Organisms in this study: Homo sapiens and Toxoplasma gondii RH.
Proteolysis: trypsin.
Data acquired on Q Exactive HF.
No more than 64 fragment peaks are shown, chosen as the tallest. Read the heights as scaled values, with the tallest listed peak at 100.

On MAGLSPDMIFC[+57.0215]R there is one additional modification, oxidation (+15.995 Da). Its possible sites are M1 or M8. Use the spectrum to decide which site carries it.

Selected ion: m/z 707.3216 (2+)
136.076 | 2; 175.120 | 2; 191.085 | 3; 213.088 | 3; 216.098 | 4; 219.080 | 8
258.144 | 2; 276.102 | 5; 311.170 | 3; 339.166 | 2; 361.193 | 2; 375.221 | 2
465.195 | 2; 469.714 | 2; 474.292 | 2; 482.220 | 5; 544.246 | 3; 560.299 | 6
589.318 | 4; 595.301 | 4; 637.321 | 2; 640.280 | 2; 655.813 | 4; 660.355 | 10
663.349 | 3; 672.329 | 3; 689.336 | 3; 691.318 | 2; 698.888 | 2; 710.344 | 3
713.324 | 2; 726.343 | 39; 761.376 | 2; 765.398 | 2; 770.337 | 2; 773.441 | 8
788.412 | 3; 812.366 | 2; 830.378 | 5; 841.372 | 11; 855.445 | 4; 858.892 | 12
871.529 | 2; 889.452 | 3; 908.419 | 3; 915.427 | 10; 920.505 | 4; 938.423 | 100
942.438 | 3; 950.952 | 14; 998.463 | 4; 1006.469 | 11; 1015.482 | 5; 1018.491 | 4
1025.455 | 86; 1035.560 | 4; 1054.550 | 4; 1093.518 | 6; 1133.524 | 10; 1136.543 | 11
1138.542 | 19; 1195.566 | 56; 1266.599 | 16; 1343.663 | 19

The modification is located at M1, i.e. M[+15.9949]AGLSPDMIFC[+57.0215]R. The modification must be on M1, not on M8, to fit y7 at 938.423, y8 at 1025.455 and y10 at 1195.566.

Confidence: confident
Fragment annotation: 938.42 y7, 1025.46 y8, 1195.57 y10, 726.34 y5, 1138.54 y9, 1266.60 y11, 841.37 y6, 219.08 b2, 482.22 y3, 276.10 b3, 595.30 y4, 191.09 a2, 213.09 internal PD, 175.12 y1, 465.20 y3-NH3, 469.71 y7²⁺, 258.14 internal GLS